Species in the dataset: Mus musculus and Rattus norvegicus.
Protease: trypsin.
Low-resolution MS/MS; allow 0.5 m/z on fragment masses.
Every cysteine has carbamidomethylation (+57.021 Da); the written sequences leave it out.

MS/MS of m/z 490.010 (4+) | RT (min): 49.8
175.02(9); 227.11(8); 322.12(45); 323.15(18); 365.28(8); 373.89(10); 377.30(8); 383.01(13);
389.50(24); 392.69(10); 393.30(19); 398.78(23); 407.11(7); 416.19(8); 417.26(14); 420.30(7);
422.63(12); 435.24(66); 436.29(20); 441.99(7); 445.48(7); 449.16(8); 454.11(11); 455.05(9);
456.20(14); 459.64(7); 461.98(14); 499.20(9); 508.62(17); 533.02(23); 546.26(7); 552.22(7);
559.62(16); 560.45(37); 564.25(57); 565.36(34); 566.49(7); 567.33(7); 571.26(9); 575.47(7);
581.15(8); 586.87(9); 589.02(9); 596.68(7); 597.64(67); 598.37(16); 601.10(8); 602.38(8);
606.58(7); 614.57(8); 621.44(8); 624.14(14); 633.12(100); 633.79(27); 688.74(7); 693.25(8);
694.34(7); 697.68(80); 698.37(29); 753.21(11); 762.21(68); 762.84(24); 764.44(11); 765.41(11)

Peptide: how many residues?
16 residues long.

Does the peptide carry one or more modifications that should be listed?
Nope.

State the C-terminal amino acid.
Arginine, R.

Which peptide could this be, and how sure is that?
#1 AKWLKEPNPEAEELFR (prob. 99%)

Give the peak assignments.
[(175.02, "y(1)"), (322.12, "y(2)"), (417.26, "y(3)-H2O"), (435.24, "y(3)"), (436.29, "y(3) iso1"), (499.20, "b(4)"), (533.02, "b(9)++"), (564.25, "y(4)"), (586.87, "y(14)+++"), (597.64, "b(10)++"), (633.12, "b(11)++"), (693.25, "y(5)"), (697.68, "b(12)++"), (762.21, "b(13)++"), (764.44, "y(6)")]

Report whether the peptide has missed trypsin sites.
2 found, after K2 and K5.